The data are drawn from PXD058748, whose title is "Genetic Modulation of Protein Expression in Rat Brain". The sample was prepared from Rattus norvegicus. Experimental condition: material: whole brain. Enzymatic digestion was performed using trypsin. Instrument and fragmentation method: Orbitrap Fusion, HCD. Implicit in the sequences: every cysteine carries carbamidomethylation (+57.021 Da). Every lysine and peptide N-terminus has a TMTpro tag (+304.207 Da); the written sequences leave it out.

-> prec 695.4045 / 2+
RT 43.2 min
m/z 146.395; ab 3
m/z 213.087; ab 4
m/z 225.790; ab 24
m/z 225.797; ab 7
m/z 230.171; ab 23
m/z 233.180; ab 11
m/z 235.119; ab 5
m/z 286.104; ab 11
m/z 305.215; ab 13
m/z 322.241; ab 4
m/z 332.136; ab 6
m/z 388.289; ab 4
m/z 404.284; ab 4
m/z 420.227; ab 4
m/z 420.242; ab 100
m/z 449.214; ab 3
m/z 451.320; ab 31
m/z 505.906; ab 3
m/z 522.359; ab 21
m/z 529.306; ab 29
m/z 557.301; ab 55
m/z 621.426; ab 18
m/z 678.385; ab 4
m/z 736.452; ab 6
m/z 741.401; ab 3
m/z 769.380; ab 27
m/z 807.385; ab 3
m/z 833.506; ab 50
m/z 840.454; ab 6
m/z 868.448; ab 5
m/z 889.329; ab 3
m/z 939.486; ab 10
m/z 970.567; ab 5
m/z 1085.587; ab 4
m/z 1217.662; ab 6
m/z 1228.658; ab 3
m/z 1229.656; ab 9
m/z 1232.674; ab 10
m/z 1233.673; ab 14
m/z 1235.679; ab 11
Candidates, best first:
1. DHPDVAK (very high, 99%)
Modifications: only the fixed ones | Formula: C49[13C]14H102N12[15N]4O18 | Calculated monoisotopic mass: 1388.7909 Da | Precursor mass error: +2.5 ppm | Bonds covered: 6 of 6 | Neutral mass: 1388.794 Da | Order not fixed by the main ion series: none
Fragment ions: 213.087 [internal PD], 235.119 [internal HP], 305.215 [tag ion], 420.242 [b1], 449.214 [internal HPDV], 451.320 [y1], 522.359 [y2], 529.306 [a2], 557.301 [b2], 621.426 [y3], 736.452 [y4], 769.380 [b4], 833.506 [y5], 840.454 [a5], 868.448 [b5], 939.486 [b6], 970.567 [y6]